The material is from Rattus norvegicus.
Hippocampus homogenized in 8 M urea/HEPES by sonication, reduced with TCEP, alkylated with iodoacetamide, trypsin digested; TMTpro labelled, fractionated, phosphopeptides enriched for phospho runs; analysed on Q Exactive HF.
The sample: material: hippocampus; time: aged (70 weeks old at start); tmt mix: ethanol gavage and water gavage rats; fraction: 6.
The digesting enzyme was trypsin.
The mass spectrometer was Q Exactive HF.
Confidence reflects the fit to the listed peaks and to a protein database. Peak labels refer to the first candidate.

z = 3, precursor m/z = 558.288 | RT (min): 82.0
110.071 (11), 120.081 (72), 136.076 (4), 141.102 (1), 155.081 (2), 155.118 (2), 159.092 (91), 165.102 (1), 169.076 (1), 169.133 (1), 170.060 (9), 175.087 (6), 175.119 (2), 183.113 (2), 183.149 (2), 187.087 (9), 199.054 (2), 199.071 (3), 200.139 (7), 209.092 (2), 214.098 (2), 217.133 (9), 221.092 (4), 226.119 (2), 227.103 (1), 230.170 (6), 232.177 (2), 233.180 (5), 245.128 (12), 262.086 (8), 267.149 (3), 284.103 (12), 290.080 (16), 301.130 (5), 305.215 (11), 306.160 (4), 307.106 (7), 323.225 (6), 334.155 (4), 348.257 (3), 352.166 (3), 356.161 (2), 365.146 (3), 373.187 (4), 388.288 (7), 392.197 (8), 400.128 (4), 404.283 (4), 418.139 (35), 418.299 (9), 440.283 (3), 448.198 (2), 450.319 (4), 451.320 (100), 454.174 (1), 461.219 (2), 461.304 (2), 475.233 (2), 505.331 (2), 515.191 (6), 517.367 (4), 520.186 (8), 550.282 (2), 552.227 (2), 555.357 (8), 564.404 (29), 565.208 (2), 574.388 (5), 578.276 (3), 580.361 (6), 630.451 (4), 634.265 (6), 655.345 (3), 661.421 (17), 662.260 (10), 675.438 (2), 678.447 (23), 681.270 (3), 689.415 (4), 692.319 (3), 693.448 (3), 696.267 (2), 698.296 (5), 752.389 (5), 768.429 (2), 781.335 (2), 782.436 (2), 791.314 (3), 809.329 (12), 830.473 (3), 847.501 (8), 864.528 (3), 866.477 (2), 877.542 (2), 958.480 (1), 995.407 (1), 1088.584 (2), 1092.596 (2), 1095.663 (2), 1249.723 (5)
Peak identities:
- 451.320: y1
- 564.404: y2
- 678.447: y3
- 864.528: y4
- 290.080: b2
- 418.139: b3
- 515.191: b4
- 662.260: b5
- 809.329: b6
- 995.407: b7
- 661.421: y3-NH3
- 847.501: y4-NH3
- 400.128: b3-H2O
- 791.314: b6-H2O
- 262.086: a2
- 634.265: a5
- 781.335: a6
- 217.133: internal PF-CO
- 226.119: internal QP
- 245.128: internal PF
- 301.130: internal WN
- 306.160: internal FW-CO
- 334.155: internal FW
- 373.187: internal QPF
- 392.197: internal PFF
- 448.198: internal FWN
- 578.276: internal PFFW
- 692.319: internal PFFWN
- 120.081: F immonium
- 159.092: W immonium
- 305.215: whole tag
Ranking: {"C[Carbamidomethyl]EQPFFWNIK[TMTpro]": "secure"}
Mods: carbamidomethylation on C1 and a TMTpro tag on K10 | Elemental formula: C73[13C]7H114N16[15N]2O19S | Monoisotopic mass: 1671.8404 Da | From protein: WD repeat and FYVE domain-containing protein 1 (Wdfy1, A0A0G2K3L8) | Organism: Rattus norvegicus | Neutral mass: 1671.842 Da | Residues the ladder does not order: C1-E2